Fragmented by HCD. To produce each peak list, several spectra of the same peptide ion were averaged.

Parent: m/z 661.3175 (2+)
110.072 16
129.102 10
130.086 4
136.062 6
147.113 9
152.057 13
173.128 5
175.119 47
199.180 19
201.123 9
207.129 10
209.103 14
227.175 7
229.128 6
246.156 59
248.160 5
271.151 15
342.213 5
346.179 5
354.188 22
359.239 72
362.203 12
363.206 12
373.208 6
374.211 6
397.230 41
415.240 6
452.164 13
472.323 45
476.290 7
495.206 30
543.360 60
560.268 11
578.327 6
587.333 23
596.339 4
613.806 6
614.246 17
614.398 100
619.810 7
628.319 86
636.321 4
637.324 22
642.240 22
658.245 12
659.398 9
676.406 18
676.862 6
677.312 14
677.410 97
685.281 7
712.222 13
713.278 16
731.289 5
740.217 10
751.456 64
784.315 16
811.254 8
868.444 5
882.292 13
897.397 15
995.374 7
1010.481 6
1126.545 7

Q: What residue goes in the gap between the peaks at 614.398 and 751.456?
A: The observed gap, 137.058, agrees with the residue mass of histidine (H), 137.059.

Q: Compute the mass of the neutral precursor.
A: (m/z − 1.00728) × 2 = 1320.620 Da.

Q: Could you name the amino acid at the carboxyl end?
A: Arginine, written R.

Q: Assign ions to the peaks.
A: y1+ +R = 175.12; y2+ +A = 246.16; y3+ +I = 359.24; y4+ +I = 472.32; y5+ +A = 543.36; y6+ +A = 614.40; y7+ +H = 751.46; b3+ +GGR = 271.15; y2-NH3+ = 229.13; y3-NH3+ = 342.21; imm H = 110.07

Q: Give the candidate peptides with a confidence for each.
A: GGRT[Trioxidation]C[Trioxidation]HAAIIAR 0.99